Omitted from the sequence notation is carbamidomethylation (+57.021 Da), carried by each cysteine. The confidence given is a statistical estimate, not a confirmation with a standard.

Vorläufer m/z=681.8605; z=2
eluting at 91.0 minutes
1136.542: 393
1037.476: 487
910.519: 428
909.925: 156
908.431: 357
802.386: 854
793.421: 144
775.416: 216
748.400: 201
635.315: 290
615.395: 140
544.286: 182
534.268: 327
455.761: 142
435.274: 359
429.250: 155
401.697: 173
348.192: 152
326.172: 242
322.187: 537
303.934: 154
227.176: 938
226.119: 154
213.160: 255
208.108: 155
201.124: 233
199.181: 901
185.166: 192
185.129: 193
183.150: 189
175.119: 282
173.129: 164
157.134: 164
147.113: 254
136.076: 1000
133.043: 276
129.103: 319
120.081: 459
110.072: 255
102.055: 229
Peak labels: 175.119 = y1 +R; 322.187 = y2 +F; 534.268 = y4 +PD; 635.315 = y5 +T; 748.400 = y6 +L; 908.431 = y7 +C; 1037.476 = y8 +E; 1136.542 = y9 +V; 227.176 = b2 +IL; 199.181 = a2; 185.166 = int(LV-28); 213.160 = int(LV); 102.055 = Imm-E; 120.081 = Imm-F; 133.043 = Imm-C(cam)
Interpretation: ILVECLTPDFR - firm
PTMs: only the fixed ones
Intensity explained: 48%
Bonds covered: 8 of 10
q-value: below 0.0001
Protein: Lipoyl synthase, mitochondrial (Lias, Q99M04)
Order not shown by the fragments: P8-D9

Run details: Species of origin: Mus musculus. The sample: genotype: wild type; health: healthy. The protease here was trypsin. The fragmentation method was HCD, and the measurements were made on Q Exactive HF-X.